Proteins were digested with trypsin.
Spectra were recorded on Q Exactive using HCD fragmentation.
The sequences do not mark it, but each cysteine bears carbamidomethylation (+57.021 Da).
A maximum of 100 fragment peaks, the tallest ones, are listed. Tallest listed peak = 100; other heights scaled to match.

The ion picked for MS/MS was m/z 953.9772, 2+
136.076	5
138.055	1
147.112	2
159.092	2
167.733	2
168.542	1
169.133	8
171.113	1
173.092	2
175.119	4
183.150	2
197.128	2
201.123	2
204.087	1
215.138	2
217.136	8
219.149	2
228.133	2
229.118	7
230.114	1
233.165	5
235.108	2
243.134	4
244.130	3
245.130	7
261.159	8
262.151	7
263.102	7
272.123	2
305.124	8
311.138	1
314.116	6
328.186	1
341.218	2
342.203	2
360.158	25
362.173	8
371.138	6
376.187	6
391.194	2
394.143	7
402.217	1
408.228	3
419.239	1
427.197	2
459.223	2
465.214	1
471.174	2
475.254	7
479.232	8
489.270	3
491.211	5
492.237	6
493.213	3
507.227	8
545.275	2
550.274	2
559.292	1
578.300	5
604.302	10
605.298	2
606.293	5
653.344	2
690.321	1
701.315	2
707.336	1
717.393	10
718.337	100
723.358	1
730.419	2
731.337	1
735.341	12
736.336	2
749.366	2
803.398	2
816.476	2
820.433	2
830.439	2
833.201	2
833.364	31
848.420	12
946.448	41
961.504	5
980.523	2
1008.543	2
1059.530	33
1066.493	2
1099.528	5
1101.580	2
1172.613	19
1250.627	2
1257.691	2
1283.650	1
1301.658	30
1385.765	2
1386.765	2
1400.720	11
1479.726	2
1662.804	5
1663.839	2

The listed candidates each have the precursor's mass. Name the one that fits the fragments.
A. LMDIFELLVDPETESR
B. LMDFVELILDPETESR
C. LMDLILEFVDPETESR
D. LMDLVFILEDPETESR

B.

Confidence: confident
Ion assignments:
m/z 175.119: y1
m/z 262.151: y2
m/z 391.194: y3
m/z 492.237: y4
m/z 718.337: y6
m/z 833.364: y7
m/z 946.448: y8
m/z 1059.530: y9
m/z 1172.613: y10
m/z 1301.658: y11
m/z 1400.720: y12
m/z 1662.804: y14
m/z 245.130: b2
m/z 360.158: b3
m/z 507.227: b4
m/z 606.293: b5
m/z 735.341: b6
m/z 848.420: b7
m/z 961.504: b8
m/z 701.315: y6-NH3
m/z 465.214: y8-NH3²⁺
m/z 578.300: y10-NH3²⁺
m/z 1283.650: y11-H2O
m/z 217.136: a2
m/z 479.232: a4
m/z 201.123: internal VE-CO
m/z 215.138: internal EL-CO
m/z 229.118: internal VE
m/z 235.108: internal DF-CO
m/z 243.134: internal EL
m/z 263.102: internal DF
m/z 342.203: internal VEL
m/z 362.173: internal DFV
m/z 376.187: internal FVE
m/z 394.143: internal MDF
m/z 489.270: internal FVEL
m/z 491.211: internal DFVE
m/z 493.213: internal MDFV